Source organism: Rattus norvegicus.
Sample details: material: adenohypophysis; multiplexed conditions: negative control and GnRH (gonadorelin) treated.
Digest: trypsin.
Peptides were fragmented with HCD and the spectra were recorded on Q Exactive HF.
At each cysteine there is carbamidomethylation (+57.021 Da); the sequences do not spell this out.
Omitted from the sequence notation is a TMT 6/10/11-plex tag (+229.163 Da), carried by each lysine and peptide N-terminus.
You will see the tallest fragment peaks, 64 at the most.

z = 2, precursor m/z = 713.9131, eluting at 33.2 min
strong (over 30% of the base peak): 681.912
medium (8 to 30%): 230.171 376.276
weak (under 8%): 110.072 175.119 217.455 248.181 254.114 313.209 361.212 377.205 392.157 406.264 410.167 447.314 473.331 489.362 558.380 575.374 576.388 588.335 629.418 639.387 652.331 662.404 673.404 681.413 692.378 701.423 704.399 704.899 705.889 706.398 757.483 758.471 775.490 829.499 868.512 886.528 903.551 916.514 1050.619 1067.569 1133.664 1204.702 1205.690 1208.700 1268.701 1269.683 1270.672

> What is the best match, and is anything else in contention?
M(+15.99)FQLSQAK (confidence 99%)

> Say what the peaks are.
376.276 = y1; 447.314 = y2; 575.374 = y3; 662.404 = y4; 775.490 = y5; 903.551 = y6; 1050.619 = y7; 377.205 = b1; 652.331 = b3; 757.483 = y5-H2O; 758.471 = y5-NH3; 886.528 = y6-NH3; 588.335 = b3-CH4SO; 701.423 = b4-CH4SO; 916.514 = b6-CH4SO; 681.912 = precursor-CH4SO++; 704.899 = precursor-H2O++; 230.171 = tag ion